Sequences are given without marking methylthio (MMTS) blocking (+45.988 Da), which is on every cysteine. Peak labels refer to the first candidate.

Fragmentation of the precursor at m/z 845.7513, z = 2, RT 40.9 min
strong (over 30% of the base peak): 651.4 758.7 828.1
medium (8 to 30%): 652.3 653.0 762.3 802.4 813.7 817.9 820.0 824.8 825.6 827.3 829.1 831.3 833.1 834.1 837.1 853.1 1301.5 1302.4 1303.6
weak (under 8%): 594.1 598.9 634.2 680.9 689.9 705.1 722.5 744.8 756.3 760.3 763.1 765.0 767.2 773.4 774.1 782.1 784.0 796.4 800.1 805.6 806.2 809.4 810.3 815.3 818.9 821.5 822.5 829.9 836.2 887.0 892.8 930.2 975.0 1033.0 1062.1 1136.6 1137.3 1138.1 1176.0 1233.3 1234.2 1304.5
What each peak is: b10-NH3 756.3, b18²⁺ 762.3, b10 773.4, p-H2O²⁺ 837.1, y14 1233.3, y14 M+1 1234.2
Top candidate: GSGQQGGGSGCGHGSGGCC
How sure: 0.90
PTMs: only the fixed ones | Elemental formula: C57H91N23O25S6 | Error: -0.0 ppm | Backbone bonds with an ion: 3 of 18 | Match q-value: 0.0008 | Protein: Late cornified envelope protein 3D (LCE3D, Q9BYE3) | Location: 74-92 | Species: Homo sapiens | Neutral mass: 1689.488 Da | Stretches of unproven order: G1-Q5, G6-G10, C11-C18

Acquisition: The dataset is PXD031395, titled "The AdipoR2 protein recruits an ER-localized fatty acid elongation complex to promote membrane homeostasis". Species in the dataset: Caenorhabditis elegans and Homo sapiens. Recorded for this sample: material: whole worms; extract: anti-HA immunoprecipitate; method: Orbitrap Fusion, CID ion trap. Proteolysis was carried out with trypsin. Peptides were fragmented with CID. Fragment masses are of low resolution, good to about 0.5 m/z.